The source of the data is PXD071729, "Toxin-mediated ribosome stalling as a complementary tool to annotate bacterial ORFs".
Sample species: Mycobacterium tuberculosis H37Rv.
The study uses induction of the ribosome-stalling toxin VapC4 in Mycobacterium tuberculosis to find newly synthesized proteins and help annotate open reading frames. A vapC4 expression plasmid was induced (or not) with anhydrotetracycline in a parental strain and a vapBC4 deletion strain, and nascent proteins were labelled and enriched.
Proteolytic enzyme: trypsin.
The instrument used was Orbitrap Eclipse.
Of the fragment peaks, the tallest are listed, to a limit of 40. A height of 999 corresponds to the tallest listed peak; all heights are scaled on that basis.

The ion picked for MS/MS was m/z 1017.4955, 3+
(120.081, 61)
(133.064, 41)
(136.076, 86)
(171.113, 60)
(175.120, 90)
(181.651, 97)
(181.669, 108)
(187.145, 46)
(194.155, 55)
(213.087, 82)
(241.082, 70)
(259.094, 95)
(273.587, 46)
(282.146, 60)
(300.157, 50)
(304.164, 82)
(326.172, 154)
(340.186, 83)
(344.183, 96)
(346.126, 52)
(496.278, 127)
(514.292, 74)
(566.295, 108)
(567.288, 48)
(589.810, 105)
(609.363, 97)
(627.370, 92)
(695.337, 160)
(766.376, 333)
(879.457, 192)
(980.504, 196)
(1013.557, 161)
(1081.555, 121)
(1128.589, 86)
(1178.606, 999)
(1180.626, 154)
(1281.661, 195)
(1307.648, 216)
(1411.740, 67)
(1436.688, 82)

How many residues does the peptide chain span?
Peptide length = 27 residues.

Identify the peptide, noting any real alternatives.
ETLLGISSFVSTYSEEEPTTLAEYVER
Probability correct: 0.99

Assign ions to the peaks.
120.081 -> F immonium; 136.076 -> Y immonium; 171.113 -> internal LG; 175.120 -> y1; 213.087 -> b2-H2O; 241.082 -> internal EE-H2O; 259.094 -> internal EE; 282.146 -> internal PTT-H2O; 300.157 -> internal PTT; 304.164 -> y2; 326.172 -> b3-H2O; 344.183 -> b3; 346.126 -> internal SEE; 496.278 -> b5-H2O; 514.292 -> b5; 566.295 -> y4; 589.810 -> y10^2; 609.363 -> b6-H2O; 627.370 -> b6; 695.337 -> y5; 766.376 -> y6; 879.457 -> y7; 980.504 -> y8; 1081.555 -> y9; 1178.606 -> y10; 1307.648 -> y11; 1436.688 -> y12

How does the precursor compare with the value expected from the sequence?
The error is -0.3 ppm, given a calculated m/z of 1017.4958.

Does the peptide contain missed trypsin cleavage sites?
Count: 0.

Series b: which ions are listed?
b3, b5 and b6.